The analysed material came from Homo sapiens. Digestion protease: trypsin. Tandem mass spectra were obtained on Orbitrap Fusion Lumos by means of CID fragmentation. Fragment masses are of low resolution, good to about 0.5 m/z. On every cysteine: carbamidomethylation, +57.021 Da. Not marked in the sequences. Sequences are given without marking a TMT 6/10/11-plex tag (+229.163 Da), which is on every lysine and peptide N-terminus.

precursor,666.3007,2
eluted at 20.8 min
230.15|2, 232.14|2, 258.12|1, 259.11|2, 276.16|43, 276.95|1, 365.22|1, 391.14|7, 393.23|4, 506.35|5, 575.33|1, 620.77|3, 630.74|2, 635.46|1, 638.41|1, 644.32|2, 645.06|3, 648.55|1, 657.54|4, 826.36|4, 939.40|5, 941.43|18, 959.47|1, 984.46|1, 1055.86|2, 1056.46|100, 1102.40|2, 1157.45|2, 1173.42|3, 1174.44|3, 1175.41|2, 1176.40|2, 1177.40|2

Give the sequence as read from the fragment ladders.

Charge 2+ and m/z 666.3007 put the neutral mass of the precursor at 1330.587 Da.

y ladder as read from the C-terminus, with water plus a proton (19.018) as the base:
y2 276.16: +257.14 = perhaps A + W, or C(+57.02) + P, or E + Q, or R + T (order unknown)
y3 391.14: +114.98 = D
y ion 939.40: +548.26 = a stretch of undetermined residues
Mass difference, last y ion to MH+: 392.19 = Y with the terminal +229.16

b series, reading in from the N-terminus, initial value a proton (1.007):
b1 393.23: +392.22 = Y with the terminal +229.16
b2 506.35: +113.12 = L/I
b ion 941.43: +435.08 = a stretch of undetermined residues
b ion 1056.46: +115.03 = D
b ion 1157.45: +100.99 = T
The last b ion falls 156.13 short of MH+ minus water, which corresponds to R

Together the steps give YL[435.08 Da]DTR, with each open stretch written as its mass. Mass does not tell L from I, so L stands for either.

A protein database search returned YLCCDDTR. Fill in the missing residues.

Gap 435.08 -> C[Carbamidomethyl]C[Carbamidomethyl]D (435.088)
Whole peptide: calculated 1330.585 Da, measured 1330.587.

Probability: 99%
What each peak is: 276.16 is y2+ | 391.14 is y3+ | 939.40 is y7+ | 393.23 is b1+ | 506.35 is b2+ | 941.43 is b5+ | 1056.46 is b6+ | 1157.45 is b7+ | 365.22 is a1+ | 638.41 is a3+ | 657.54 is prec-H2O++